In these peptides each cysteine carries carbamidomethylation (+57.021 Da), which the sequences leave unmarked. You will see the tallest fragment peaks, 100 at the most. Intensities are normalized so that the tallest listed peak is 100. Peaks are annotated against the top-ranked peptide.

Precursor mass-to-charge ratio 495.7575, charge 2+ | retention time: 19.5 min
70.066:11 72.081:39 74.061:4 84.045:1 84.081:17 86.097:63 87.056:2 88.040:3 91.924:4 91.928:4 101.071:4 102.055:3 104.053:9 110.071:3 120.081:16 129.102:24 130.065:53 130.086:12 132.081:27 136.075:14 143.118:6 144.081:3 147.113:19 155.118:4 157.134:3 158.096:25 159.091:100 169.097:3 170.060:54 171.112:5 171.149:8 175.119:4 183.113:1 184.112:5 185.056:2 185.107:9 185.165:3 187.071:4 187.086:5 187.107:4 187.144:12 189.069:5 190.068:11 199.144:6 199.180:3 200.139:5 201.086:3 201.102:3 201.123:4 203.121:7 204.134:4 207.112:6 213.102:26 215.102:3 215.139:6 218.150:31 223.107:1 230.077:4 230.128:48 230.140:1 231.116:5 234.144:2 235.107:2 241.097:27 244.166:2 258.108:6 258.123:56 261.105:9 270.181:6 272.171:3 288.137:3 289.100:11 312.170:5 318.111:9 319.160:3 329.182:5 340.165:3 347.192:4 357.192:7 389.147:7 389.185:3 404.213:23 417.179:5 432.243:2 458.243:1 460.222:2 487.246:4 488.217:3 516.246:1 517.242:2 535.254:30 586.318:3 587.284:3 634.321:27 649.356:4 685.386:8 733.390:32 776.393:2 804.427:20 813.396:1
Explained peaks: {"imm V": 72.081, "imm E-H2O": 84.045, "imm K-NH3": 84.081, "imm E": 102.055, "imm M": 104.053, "y1-H2O": 129.102, "y1-NH3": 130.086, "internal-AV-CO": 143.118, "y1": 147.113, "imm W": 159.091, "internal-AV": 171.112, "internal-VV-CO": 171.149, "internal-GE": 187.071, "internal-MG": 189.069, "internal-VV": 199.144, "y2-H2O": 200.139, "internal-EA": 201.086, "y2-NH3": 201.123, "internal-VM-CO": 203.121, "y2": 218.150, "a2": 230.128, "internal-VM": 231.116, "internal-GEA": 258.108, "b2": 258.123, "internal-AVV": 270.181, "internal-VMG": 288.137, "internal-MGE": 318.111, "y3-H2O": 329.182, "y3": 347.192, "b3": 357.192, "internal-MGEA": 389.147, "y4": 404.213, "internal-VMGE": 417.179, "precursor-NH3(2+)": 487.246, "y5-H2O": 517.242, "y5": 535.254, "y6": 634.321, "y7": 733.390, "y8": 804.427}
Candidate peptides:
- WAVVMGEAK (very high)
Explained intensity: 54%
Taxon: Coprothermobacter proteolyticus
Precursor neutral mass: 989.500 Da

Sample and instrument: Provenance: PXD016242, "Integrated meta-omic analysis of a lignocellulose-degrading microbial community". Experimental condition: organism: SEM1b microbial consortium (Ruminiclostridium thermocellum, Coprothermobacter proteolyticus, Methanothermobacter thermautotrophicus and others); material: cells from culture; medium: spruce cellulose medium; time: 13 h. Digestion: trypsin. Note that the data were acquired on Q Exactive with HCD fragmentation.